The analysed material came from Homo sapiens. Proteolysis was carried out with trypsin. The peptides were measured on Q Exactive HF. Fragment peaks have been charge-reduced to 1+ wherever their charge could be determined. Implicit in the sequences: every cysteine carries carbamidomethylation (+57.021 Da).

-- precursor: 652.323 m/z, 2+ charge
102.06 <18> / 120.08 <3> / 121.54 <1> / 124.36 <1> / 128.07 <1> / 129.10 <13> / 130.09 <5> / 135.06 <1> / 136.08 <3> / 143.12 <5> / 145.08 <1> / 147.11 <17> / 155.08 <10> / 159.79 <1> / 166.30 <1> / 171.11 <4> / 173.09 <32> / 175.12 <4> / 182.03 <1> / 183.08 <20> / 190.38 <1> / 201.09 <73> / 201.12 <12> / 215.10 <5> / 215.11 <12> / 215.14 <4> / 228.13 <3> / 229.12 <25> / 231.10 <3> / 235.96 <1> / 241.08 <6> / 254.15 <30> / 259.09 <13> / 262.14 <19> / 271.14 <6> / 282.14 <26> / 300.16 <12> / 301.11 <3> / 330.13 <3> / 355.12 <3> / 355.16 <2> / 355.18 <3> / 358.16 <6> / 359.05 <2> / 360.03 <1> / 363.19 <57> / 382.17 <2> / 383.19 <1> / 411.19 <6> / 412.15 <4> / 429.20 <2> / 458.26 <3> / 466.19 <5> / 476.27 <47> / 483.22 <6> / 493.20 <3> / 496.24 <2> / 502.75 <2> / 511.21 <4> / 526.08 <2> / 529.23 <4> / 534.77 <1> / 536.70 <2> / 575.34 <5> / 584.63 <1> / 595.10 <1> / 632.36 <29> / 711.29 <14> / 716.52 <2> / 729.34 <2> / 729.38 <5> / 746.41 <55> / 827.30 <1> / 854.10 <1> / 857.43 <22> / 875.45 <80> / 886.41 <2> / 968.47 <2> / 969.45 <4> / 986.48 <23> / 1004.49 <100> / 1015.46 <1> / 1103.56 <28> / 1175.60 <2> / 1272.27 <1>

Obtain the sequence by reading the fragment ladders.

In neutral form, the 2+ precursor at m/z 652.323 has a mass of 1302.631 Da.

y series from the C-terminal end, starting value H2O + H+ (19.018):
y1 147.11: +128.09 = K
y2 262.14: +115.03 = D
y3 363.19: +101.05 = T
y4 476.27: +113.08 = L/I
y5 575.34: +99.07 = V
y6 632.36: +57.02 = G
y7 746.41: +114.05 = N
y8 875.45: +129.04 = E
y9 1004.49: +129.04 = E
y10 1103.56: +99.07 = V
Step from the final y ion to the whole peptide (MH+): 200.08 = a gap (could be A + E, in either order)

b ladder as read from the N-terminus, with a proton (1.007) as the base:
b2 201.09: +200.08 = a gap (could be A + E, in either order)
b3 300.16: +99.07 = V
b4 429.20: +129.04 = E

The steps fix <200.08>VEENGVLTDK, where a mass stands for residues that they leave open. L = Leu or Ile.

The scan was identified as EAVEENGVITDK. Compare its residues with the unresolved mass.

200.08: EA, 200.080 by calculation
Its calculated mass is 1302.630 Da, and the precursor gives 1302.631.

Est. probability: 99%
Matched peaks: {"y9": 1004.49, "y8": 875.45, "b2": 201.09, "y3": 363.19, "y7": 746.41, "y4": 476.27, "a2": 173.09, "y6": 632.36, "y10": 1103.56, "b3-18": 282.14, "VE internal": 229.12, "y9-18": 986.48, "y8-18": 857.43, "b2-18": 183.08, "y2": 262.14, "a1": 102.06, "y1": 147.11, "b7-18": 711.29, "y1-18": 129.10, "EE internal": 259.09, "VE-28 internal": 201.12, "b3": 300.16, "b4-18": 411.19, "VEE internal": 358.16, "NGV internal": 271.14, "EE-18 internal": 241.08, "AV-28 internal": 143.12, "y1-17": 130.09, "y5": 575.34, "y7-17": 729.38, "IT internal": 215.14, "AV internal": 171.11, "EE-28 internal": 231.10, "ENG internal": 301.11, "y4-18": 458.26, "b4": 429.20, "y9(2+)": 502.75}